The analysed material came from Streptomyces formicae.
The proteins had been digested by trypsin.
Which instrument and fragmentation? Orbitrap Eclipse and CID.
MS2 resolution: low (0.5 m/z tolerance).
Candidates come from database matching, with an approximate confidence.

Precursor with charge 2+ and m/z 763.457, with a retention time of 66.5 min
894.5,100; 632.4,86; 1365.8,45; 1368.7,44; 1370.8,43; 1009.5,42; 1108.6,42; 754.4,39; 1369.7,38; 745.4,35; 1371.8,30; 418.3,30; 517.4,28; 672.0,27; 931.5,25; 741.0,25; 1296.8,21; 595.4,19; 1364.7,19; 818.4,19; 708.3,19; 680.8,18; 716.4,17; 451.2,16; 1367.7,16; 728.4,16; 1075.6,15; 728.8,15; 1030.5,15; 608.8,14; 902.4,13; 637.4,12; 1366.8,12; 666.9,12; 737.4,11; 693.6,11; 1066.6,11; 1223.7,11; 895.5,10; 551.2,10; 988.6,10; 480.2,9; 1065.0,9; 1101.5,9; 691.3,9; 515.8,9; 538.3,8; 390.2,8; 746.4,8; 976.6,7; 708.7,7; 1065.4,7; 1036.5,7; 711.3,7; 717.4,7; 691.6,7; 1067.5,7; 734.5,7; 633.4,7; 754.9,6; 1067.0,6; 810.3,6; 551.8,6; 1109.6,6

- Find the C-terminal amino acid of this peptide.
  Lysine (K)

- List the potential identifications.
  [TMTpro]-LVDGELGSK[TMTpro]
Probability correct: 0.99
Lower-ranked matches: none

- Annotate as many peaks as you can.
  894.5: y6
632.4: b3
1009.5: y7
1108.6: y8
754.4: prec-H2O(2+)
418.3: b1
517.4: b2
931.5: b6
595.4: y3
818.4: b5
708.3: y4
451.2: y1
1075.6: b8
895.5: y6 isotope
988.6: b7
538.3: y2
390.2: a1
691.6: y4-NH3
633.4: b3 isotope
1109.6: y8 isotope

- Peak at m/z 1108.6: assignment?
  The ion at m/z 1108.6 is y8, corresponding to the last 8 residues (VDGELGSK), charge 1+.

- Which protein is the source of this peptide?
  Dihydrolipoamide acetyltransferase component of pyruvate dehydrogenase complex (J4032_00505, A0ABY3WCD5), residues 447 to 455 (other genes whose proteins hold it: 1).

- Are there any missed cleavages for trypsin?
  Count: 0.